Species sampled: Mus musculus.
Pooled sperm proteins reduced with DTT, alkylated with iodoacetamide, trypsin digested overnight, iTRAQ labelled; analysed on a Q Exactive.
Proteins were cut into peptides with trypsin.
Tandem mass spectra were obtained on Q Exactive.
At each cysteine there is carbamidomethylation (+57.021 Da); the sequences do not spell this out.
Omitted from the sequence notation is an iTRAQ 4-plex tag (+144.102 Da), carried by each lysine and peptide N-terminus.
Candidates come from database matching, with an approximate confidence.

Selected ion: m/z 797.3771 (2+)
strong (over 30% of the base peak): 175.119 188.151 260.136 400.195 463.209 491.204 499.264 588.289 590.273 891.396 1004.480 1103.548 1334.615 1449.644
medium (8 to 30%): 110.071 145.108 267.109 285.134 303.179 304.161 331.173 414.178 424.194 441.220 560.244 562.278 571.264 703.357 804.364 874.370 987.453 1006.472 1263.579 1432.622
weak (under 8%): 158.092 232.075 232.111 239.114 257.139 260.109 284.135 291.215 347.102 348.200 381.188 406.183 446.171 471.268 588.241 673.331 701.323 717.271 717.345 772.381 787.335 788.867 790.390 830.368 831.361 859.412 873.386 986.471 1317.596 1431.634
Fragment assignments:
110.071: immonium H
145.108: tag ion
158.092: y1-NH3
175.119: y1
232.075: internal-AC
239.114: internal-HE-CO
257.139: internal-FH-CO
260.136: b1
267.109: internal-HE
285.134: internal-FH
303.179: a2
304.161: y2
331.173: b2
414.178: internal-EFH
424.194: y3-NH3
441.220: y3
463.209: a3
491.204: b3
562.278: a4
571.264: y4-NH3
588.289: y4
590.273: b4
703.357: b5
772.381: b6-H2O
787.335: y6-NH3
788.867: precursor-NH3^2
790.390: b6
804.364: y6
859.412: b7-H2O
873.386: y7-H2O
874.370: y7-NH3
891.396: y7
986.471: y8-H2O
987.453: y8-NH3
1004.480: y8
1006.472: b8
1103.548: y9
1263.579: y10
1317.596: y11-NH3
1334.615: y11
First choice: DACVISSEFHER, 0.99
Modified residues: only the fixed ones
Molecular formula: C64[13C]3H104N19[15N]O23S
Monoisotopic mass: 1592.7375 Da
Precursor error: +1.4 ppm
Share of listed intensity explained: 76%
Cleavages seen: 10 of 11
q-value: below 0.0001
Species: Mus musculus
Precursor neutral mass: 1592.740 Da